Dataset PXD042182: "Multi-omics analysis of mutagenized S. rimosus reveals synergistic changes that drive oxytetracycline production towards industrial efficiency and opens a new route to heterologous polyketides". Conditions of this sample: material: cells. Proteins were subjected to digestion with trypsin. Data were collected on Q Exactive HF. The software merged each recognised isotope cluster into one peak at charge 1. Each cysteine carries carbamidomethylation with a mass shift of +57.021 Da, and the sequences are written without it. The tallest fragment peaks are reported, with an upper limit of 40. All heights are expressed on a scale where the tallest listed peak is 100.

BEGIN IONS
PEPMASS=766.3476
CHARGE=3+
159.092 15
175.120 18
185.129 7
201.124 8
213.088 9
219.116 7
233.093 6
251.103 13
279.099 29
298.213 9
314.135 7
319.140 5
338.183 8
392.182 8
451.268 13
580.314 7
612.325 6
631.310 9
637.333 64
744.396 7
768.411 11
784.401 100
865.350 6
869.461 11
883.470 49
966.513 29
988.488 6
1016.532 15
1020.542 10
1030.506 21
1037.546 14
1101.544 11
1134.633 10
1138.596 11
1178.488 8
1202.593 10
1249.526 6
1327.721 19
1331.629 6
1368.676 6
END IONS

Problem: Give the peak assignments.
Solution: {"y1": 175.120, "y2": 338.183, "y3": 451.268, "y4": 580.314, "y5": 637.333, "y6": 784.401, "y7": 883.470, "y8": 1030.506, "y9": 1101.544, "y10": 1202.593, "y11": 1331.629, "b2": 279.099, "b3": 392.182, "y8-CH4SO": 966.513, "y9-CH4SO": 1037.546, "y10-CH4SO": 1138.596, "y12-CH4SO": 1368.676, "b11-H2O": 1178.488, "b12-H2O": 1249.526, "a2": 251.103, "internal LS": 201.124}

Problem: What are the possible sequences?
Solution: YDLSEDAATETAM(ox)VFGELYR
Confidence in the match: 0.99

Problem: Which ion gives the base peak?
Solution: The ion y6 gives the peak at m/z 784.401; it corresponds to the last 6 residues (FGELYR), charge 1+.